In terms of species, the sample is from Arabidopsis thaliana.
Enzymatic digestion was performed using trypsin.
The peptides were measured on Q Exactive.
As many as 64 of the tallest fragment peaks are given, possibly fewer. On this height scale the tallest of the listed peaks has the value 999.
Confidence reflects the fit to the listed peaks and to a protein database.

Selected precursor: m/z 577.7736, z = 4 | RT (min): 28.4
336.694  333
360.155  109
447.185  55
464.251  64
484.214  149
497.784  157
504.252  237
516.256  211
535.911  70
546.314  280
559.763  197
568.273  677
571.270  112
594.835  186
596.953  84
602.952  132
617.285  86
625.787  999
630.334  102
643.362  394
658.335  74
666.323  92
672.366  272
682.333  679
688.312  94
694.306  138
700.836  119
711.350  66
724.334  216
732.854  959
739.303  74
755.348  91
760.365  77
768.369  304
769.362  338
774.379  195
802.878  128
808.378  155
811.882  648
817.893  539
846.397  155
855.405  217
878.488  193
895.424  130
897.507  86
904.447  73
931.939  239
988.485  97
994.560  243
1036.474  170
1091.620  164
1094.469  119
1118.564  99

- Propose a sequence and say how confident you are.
  #1 NQTASPSSATLDQYGDGHFRR - 99%

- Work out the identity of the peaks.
  625.787 [y(10) 2+]; 732.854 [y(12) 2+]; 682.333 [y(11) 2+]; 568.273 [y(9) 2+]; 811.882 [y(14) 2+]; 336.694 [y(5) 2+]; 768.369 [y(13) 2+]; 672.366 [y(5)]; 504.252 [y(8) 2+]; 855.405 [y(15) 2+]; 724.334 [y(12)-NH3 2+]; 559.763 [y(9)-NH3 2+]; 846.397 [y(15)-H2O 2+]; 484.214 [b(5)-H2O]; 602.952 [y(16) 3+]; 895.424 [y(16)-NH3 2+]; 802.878 [y(14)-H2O 2+]; 617.285 [y(10)-NH3 2+]

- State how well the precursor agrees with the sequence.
  Calculation gives m/z 577.7730, hence an error of +1.1 ppm.